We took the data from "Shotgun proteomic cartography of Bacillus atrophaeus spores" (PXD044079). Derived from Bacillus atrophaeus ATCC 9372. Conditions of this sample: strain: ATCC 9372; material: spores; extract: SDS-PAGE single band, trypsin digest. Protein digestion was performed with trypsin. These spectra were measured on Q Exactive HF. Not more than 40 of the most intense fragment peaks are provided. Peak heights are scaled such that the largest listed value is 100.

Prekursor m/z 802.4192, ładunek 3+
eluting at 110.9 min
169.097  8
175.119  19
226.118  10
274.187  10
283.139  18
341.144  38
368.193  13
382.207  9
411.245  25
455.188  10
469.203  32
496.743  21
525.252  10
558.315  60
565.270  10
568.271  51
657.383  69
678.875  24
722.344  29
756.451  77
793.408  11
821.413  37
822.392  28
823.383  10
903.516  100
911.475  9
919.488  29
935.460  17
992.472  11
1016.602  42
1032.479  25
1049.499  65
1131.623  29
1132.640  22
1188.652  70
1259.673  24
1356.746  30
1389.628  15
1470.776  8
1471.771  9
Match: PVGQGEPGVNGGPAGDLFVVFHVR - tentative, 45%; or VPGQGEPGVNGGPAGDLFVVFHVR - doubtful, 30%
Annotation for the leading candidate: 175.12 [y1], 274.19 [y2], 411.25 [y3], 558.32 [y4], 657.38 [y5], 756.45 [y6], 903.52 [y7], 1016.60 [y8], 1131.62 [y9], 1188.65 [y10], 1259.67 [y11], 1356.75 [y12], 678.88 [y12++], 1470.78 [y14], 919.49 [y18++], 382.21 [b4], 568.27 [b6], 722.34 [b8], 821.41 [b9], 935.46 [b10], 992.47 [b11], 1049.50 [b12], 1389.63 [b16], 1032.48 [b12-NH3], 169.10 [int(PA)], 226.12 [int(GPA)], 283.14 [int(GGPA)], 341.14 [int(GEPG)], 368.19 [int(PGVN)], 1471.77 [y14 M+1]